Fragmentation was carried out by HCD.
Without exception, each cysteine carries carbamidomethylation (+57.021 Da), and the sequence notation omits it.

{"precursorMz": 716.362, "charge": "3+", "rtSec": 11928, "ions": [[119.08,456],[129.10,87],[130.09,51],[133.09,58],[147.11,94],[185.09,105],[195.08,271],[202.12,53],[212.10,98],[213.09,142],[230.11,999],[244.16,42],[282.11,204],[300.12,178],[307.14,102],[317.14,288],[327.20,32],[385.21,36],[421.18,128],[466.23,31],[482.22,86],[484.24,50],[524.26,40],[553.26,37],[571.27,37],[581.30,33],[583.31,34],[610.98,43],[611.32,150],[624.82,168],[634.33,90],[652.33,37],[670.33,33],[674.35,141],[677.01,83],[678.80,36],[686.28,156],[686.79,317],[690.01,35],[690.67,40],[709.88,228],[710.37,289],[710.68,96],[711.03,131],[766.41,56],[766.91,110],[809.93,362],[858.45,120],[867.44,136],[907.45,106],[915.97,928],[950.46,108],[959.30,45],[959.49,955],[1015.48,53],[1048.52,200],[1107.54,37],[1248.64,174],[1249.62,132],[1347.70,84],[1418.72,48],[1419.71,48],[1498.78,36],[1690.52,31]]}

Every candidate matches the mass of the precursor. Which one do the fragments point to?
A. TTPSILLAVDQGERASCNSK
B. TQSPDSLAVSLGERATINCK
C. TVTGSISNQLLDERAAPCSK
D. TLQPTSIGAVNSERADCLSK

It's B: TQSPDSLAVSLGERATINCK. b and y ions matched in the spectrum: 1 for A, 18 for B, 1 for C and 1 for D.

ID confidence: 99%
Annotated peaks: y(1)-H2O 129.10, y(1)-NH3 130.09, y(1) 147.11, SP internal 185.09, a(2) 202.12, b(2)-H2O 212.10, b(2)-NH3 213.09, b(2) 230.11, b(3)-NH3 300.12, y(2) 307.14, b(3) 317.14, y(3) 421.18, PDSLA internal 484.24, y(10)^2 581.30, PDSLAV internal 583.31, y(17)^3 610.98, y(11)^2 624.82, y(12)^2 674.35, y(13)^2 709.88, precursor-H2O^3 710.37, precursor-NH3^3 710.68, y(14)^2 766.41, y(15)^2 809.93, y(16)-H2O^2 858.45, y(16)^2 867.44, y(17)-NH3^2 907.45, y(17)^2 915.97, y(18)^2 959.49, y(9) 1048.52, y(11) 1248.64, y(12) 1347.70, y(13) 1418.72